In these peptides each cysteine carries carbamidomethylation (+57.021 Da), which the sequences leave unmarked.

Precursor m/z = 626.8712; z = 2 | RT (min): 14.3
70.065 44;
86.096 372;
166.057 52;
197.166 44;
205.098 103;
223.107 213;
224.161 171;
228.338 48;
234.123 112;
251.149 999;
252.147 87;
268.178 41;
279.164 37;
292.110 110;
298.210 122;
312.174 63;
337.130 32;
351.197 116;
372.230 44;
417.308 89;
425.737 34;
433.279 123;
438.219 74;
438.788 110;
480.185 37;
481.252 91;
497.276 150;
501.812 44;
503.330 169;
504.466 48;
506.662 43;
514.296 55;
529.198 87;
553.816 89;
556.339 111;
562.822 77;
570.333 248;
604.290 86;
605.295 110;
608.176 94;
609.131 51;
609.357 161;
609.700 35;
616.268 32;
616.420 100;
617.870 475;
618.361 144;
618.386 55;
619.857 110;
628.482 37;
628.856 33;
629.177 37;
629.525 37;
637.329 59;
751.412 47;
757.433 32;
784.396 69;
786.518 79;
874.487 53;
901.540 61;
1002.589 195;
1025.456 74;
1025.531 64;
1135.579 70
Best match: IHTDAVLSLRK
ID confidence: confident, 99%
Alternative assignments: none close
Modifications: none; Chemical formula: C55H97N17O16; Explained intensity: 43%; Bond coverage: 7 of 10; Residues the ladder does not order: A5-V6, S8-R10
Peak identities: imm L/I = 86.096; b2 = 251.149; y4 = 503.330; b10^2 = 553.816; y10^2 = 570.333; y5 = 616.420; precursor-H2O^2 = 617.870; precursor-NH3^2 = 618.361; b6 = 637.329; y7 = 786.518; y8 = 901.540; y9 = 1002.589

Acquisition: The peptides result from digestion with trypsin. The method of fragmentation was CID.